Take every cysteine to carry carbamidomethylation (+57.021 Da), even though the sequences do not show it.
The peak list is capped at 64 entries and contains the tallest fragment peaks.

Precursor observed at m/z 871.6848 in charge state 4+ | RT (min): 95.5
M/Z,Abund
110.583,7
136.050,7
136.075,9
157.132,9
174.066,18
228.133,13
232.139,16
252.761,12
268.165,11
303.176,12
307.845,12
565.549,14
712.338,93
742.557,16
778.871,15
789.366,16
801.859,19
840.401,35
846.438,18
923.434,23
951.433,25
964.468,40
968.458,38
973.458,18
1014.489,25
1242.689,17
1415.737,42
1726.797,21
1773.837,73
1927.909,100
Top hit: ETLETLIAHHEDANAQATVLSASIQQPYGYGR
Match probability: 60%
Measured neutral mass: 3482.710 Da
Fragment assignments:
ion	m/z
imm. Y	136.075
y2	232.139
y6	712.338
b14-H2O²⁺	778.871
y7	840.401
y8-NH3	951.433
b18-H2O²⁺	964.468
y8	968.458
b18²⁺	973.458
b19-NH3²⁺	1014.489
b16	1773.837
b18-H2O	1927.909

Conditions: Sampled organism(s): Staphylococcus aureus. Peptides were generated by digestion with trypsin. Spectra from Orbitrap Fusion Lumos.